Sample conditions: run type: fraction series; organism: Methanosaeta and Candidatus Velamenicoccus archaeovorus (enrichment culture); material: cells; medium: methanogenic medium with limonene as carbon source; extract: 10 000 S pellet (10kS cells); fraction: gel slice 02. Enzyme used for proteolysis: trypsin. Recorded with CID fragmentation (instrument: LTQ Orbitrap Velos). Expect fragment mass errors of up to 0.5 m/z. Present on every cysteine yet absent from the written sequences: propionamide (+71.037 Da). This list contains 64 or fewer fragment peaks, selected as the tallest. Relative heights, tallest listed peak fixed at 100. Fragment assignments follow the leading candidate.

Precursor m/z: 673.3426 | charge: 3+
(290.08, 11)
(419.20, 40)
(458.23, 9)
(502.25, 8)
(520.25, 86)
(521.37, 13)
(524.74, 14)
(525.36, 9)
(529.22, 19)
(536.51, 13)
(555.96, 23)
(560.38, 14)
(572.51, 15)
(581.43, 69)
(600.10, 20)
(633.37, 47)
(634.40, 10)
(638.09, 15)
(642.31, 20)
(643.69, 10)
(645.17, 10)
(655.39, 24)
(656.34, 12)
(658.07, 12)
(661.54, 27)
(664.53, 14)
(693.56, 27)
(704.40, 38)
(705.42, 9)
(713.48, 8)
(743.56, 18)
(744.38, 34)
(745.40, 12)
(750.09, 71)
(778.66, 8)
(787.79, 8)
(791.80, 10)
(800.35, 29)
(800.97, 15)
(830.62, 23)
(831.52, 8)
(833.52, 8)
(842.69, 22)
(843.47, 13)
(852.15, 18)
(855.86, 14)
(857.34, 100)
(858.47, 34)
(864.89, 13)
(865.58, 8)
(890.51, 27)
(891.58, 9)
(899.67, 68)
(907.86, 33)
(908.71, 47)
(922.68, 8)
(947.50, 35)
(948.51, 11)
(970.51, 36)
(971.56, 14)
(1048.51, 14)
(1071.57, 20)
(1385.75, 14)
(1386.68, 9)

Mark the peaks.
y2 +DR at 290.08, y3 +E at 419.20, y4 +T at 520.25, y5 +I at 633.37, y6 +A at 704.40, y7 +E at 833.52, y8 +G at 890.51, y9 +G at 947.50, y10 +T at 1048.51, y10 2+ at 524.74, y11 2+ +L at 581.43, y12 2+ +I at 638.09, y15 2+ +DIA at 787.79, y16 2+ +E at 852.15, y17 2+ +I at 908.71, b5 at 560.38, b7 +IA at 744.38, b8 +I at 857.34, b9 +L at 970.51, b10 +T at 1071.57, b10 2+ at 536.51, b13 2+ +GGE at 658.07, b14 +A at 1385.75, b14 2+ at 693.56, b15 2+ +I at 750.09, b16 2+ +T at 800.35, b17 2+ +E at 864.89, b18 2+ +D at 922.68, y4-H2O at 502.25, y13-H2O 2+ at 664.53, y15-H2O 2+ at 778.66, y17-H2O 2+ at 899.67, b6-H2O at 655.39, b11-H2O 2+ at 555.96, y4 isotope at 521.37, y5 isotope at 634.40, b6-H2O isotope at 656.34, y6 isotope at 705.42, b7 isotope at 745.40, b8 isotope at 858.47, y8 isotope at 891.58, y9 isotope at 948.51, b9 isotope at 971.56, b14 isotope at 1386.68

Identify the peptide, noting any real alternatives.
AMIEDIAILTGGEAITEDR - 0.99